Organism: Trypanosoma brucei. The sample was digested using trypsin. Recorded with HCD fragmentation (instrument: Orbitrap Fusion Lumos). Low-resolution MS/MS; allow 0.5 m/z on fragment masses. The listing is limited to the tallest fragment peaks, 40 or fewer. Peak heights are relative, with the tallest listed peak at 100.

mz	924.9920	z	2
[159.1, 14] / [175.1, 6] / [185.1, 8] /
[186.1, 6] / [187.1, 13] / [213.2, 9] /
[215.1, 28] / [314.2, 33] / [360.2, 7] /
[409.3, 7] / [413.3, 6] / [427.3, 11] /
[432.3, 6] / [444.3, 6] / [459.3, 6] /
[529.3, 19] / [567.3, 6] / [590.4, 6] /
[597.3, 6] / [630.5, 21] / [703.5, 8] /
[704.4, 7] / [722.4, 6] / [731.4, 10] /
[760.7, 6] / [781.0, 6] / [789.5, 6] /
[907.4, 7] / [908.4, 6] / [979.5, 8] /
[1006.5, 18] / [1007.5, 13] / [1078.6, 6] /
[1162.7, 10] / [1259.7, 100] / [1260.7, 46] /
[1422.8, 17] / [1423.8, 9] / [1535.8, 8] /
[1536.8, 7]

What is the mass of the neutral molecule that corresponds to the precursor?
1847.969 Da, obtained as 2 × (m/z − 1.00728).

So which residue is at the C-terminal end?
Arginine, symbol R.

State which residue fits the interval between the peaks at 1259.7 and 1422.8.
The residue mass of tyrosine (Y) is 163.1, which matches the gap of 163.1.

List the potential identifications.
1) TLVLYPGVGC[+57.0215]FLPQER, probability 0.99

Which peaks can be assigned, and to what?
{"175.1": "y1", "187.1": "a2", "215.1": "b2", "314.2": "b3", "409.3": "b4-18", "427.3": "b4", "432.3": "y3", "529.3": "y4", "590.4": "b5", "630.5": "y11^2", "789.5": "y6", "1006.5": "y8", "1007.5": "y8 iso1", "1162.7": "y10", "1259.7": "y11", "1260.7": "y11 iso1", "1422.8": "y12", "1423.8": "y12 iso1", "1535.8": "y13", "1536.8": "y13 iso1"}

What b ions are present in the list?
b2, b3, b4 and b5.

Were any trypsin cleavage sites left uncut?
Zero.

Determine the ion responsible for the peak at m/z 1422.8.
It is y12 at m/z 1422.8: the last 12 residues (YPGVGCFLPQER), charge 1+.

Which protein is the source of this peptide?
Mitochondrial DNA polymerase I protein B, putative (Tb11.02.2300, Q385U8), residues 971 to 986.